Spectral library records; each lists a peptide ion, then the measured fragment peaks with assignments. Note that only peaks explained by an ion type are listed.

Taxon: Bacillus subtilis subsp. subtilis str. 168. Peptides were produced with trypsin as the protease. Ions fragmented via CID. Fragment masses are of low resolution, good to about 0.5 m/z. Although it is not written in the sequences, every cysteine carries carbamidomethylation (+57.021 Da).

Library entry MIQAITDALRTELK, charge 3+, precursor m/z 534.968
217.09,10.8 "a2"
245.12,5.5 "b2"
373.18,3.3 "b3"
415.97,2.4 "y7(2+)"
444.25,2.2 "b4"
453.75,4.4 "y12(3+)"
491.59,5.0 "y13(3+)"
523.95,7.2 "y9(2+)"
580.57,8.7 "y10(2+)"
616.03,31.7 "y11(2+)"
680.14,100.0 "y12(2+)"
736.70,12.5 "y13(2+)"
Estimated probability: 0.99

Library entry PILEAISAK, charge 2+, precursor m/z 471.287
183.08,25.3 "a2"
211.08,17.6 "b2"
305.17,3.9 "y3"
324.21,5.5 "b3"
357.17,5.5 "y7-H2O(2+)"
418.33,3.6 "y4"
453.28,9.7 "b4"
454.34,1.8 "b4 13C"
489.30,8.2 "y5"
490.36,1.5 "y5 13C"
524.32,2.3 "b5"
618.38,19.7 "y6"
637.31,3.1 "b6"
731.46,100.0 "y7"
732.46,20.3 "y7 13C"
844.56,9.4 "y8"
845.55,2.8 "y8 13C"
Estimated probability: 0.99

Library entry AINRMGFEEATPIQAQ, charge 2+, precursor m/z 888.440
328.20,5.5 "y3-H2O"
346.17,4.0 "y3"
455.36,3.5 "b4"
556.32,59.0 "y5"
557.28,15.2 "y5 13C"
586.39,3.2 "b5"
643.37,3.8 "b6"
657.41,19.2 "y6"
658.36,8.9 "y6 13C"
728.43,6.6 "y7"
780.10,22.1 "b14(2+)"
790.42,5.9 "b7"
791.49,2.5 "b7 13C"
796.56,3.9 "y14(2+)"
815.63,58.9 "b15(2+)"
857.58,4.7 "y8"
919.58,11.2 "b8"
920.53,4.9 "b8 13C"
986.62,3.2 "y9"
1048.55,12.7 "b9"
1049.48,5.8 "b9 13C"
1119.56,28.8 "b10"
1120.59,12.5 "b10 13C"
1133.70,2.7 "y10"
1202.66,6.3 "b11-H2O"
1220.63,100.0 "b11"
1221.63,60.2 "b11 13C"
1430.82,13.3 "b13"
1431.86,10.1 "b13 13C"
1558.95,6.3 "b14"
1559.90,4.1 "b14 13C"
1629.83,2.9 "b15"
Estimated probability: 0.99